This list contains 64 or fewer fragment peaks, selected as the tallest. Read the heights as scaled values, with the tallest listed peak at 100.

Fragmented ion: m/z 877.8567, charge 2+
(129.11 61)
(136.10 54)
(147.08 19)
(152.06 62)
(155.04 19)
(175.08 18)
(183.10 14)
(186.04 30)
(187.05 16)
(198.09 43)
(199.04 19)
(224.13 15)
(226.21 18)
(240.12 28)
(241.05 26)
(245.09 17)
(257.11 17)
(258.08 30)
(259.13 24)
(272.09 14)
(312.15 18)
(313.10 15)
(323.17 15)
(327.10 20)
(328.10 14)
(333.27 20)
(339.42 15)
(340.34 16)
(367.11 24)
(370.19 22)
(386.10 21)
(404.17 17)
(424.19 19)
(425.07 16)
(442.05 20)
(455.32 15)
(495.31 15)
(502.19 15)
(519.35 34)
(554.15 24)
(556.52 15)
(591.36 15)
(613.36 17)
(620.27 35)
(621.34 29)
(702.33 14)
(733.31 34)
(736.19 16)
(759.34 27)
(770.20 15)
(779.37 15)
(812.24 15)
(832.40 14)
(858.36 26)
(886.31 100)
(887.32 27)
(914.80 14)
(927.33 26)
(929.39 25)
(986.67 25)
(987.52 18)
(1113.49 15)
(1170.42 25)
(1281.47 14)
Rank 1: S(+79.97)AGEDNDGPVLTDEQK
Conf.: confident
Molecular formula: C67H108N19O34P | Calculated mass: 1753.7044 Da | Share of listed intensity explained: 30% | Source protein: ADP-ribosylation factor-like protein 6-interacting protein 4 (Arl6ip4, Q9JM93) | Location: 140-155 | Residues whose order the peaks leave open: S1-D7, E14-Q15
Peaks accounted for: 129.11: y1-H2O, 198.09: b3-H3PO4, 620.27: y5, 519.35: y4, 733.31: y6, 258.08: y2-NH3, 986.67: y9, 929.39: y8, 386.10: y3-H2O, 442.05: b5-H3PO4, 327.10: b4-H3PO4, 147.08: y1, 987.52: y9 isotope, 257.11: y2-H2O, 404.17: y3, 502.19: y4-NH3, 832.40: y7

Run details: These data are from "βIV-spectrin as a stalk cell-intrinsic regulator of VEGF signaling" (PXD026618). Origin (species): Mus musculus. Sample details: material: endothelial cells; extract: phosphopeptide enrichment, TiO2. Mass spectrometer: Orbitrap Fusion Lumos. MS2 resolution: low (0.5 m/z tolerance).